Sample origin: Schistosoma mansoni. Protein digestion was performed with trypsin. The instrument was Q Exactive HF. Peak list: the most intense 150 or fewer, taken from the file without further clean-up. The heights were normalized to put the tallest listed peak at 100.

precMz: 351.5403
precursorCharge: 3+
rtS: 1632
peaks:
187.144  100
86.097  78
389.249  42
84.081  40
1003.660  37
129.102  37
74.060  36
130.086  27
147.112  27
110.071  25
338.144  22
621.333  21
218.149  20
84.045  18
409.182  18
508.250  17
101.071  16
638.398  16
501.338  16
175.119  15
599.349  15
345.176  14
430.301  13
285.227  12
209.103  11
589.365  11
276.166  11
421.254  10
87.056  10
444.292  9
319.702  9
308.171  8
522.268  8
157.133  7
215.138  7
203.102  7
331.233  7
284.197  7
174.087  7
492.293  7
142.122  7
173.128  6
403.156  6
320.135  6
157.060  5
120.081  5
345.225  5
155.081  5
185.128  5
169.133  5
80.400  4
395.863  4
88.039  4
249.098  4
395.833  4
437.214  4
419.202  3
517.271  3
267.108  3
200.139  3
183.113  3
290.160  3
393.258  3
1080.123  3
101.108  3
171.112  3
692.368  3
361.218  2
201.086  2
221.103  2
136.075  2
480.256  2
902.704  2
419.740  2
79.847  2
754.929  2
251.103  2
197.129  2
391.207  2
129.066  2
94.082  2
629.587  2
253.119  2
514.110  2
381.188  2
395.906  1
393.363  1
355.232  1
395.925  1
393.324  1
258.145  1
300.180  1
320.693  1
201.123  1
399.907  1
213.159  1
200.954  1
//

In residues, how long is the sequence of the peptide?
The peptide is 10 residues long.

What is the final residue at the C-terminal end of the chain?
Lysine, K.

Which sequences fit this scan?
TLAEHAVIAK, 99%

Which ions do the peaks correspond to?
a2 at 187.144, immonium L/I at 86.097, immonium K-NH3 at 84.081, y1-H2O at 129.102, y1++ at 74.060, y1-NH3 at 130.086, y1 at 147.112, immonium H at 110.071, internal AEH at 338.144, y2 at 218.149, immonium E-H2O at 84.045, internal AEHA at 409.182, y6 at 638.398, y5 at 501.338, y4 at 430.301, internal HAVI at 421.254, y6++ at 319.702, internal HAV at 308.171, b2 at 215.138, y3 at 331.233, internal AVI at 284.197, internal AEH-H2O at 320.135, internal EHAV at 437.214, y2-H2O at 200.139, immonium K at 101.108, y8++ at 419.740, b2-H2O at 197.129, internal AVIA at 355.232, y2-NH3 at 201.123

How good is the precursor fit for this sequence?
The computed m/z is 351.5415; the error is therefore -3.3 ppm.